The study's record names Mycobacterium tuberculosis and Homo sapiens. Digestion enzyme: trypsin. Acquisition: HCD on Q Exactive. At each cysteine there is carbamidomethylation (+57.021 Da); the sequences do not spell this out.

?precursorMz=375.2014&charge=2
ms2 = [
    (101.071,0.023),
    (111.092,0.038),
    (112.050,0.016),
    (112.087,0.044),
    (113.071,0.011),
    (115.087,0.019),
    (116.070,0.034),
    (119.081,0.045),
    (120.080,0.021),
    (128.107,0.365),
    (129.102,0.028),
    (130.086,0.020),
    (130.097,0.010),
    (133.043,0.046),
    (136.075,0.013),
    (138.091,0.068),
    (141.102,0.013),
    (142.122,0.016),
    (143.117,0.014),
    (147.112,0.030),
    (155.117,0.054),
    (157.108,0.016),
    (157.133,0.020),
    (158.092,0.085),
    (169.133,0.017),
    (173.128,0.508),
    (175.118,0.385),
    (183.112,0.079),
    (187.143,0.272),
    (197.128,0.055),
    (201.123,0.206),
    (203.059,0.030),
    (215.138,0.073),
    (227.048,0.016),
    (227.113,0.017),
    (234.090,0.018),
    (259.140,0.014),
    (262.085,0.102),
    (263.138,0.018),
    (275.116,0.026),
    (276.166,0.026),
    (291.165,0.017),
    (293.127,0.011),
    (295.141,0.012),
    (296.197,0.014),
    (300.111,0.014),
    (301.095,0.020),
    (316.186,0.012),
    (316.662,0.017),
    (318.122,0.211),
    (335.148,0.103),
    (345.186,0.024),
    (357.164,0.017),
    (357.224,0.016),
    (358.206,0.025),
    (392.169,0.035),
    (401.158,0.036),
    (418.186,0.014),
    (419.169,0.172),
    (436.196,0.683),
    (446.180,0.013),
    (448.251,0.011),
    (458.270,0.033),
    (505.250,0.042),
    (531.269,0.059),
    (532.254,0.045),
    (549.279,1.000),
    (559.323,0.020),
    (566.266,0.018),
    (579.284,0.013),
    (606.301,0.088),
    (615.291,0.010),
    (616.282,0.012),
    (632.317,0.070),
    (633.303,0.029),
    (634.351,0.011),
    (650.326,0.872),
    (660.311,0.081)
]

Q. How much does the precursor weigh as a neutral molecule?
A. 748.388 Da = 2 × (m/z − 1.00728).

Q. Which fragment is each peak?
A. 175.118 y1+, 276.166 y2+, 549.279 y5+, 650.326 y6+, 201.123 b2+, 157.108 y1-H2O+, 158.092 y1-NH3+, 259.140 y2-NH3+, 531.269 y5-H2O+, 532.254 y5-NH3+, 632.317 y6-H2O+, 633.303 y6-NH3+, 316.662 y6-H2O++, 183.112 b2-H2O+, 173.128 a2+, 112.087 imm. R-NH3

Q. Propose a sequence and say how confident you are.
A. VTAMATR
Conf.: fairly confident
Runners-up: none found

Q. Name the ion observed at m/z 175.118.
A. Identity of m/z 175.118: y1+ - the last residue (R), charge 1+.

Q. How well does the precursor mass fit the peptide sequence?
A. The error is -2.5 ppm relative to the theoretical m/z of 375.2024.

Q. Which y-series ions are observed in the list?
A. y1, y2, y5 and y6.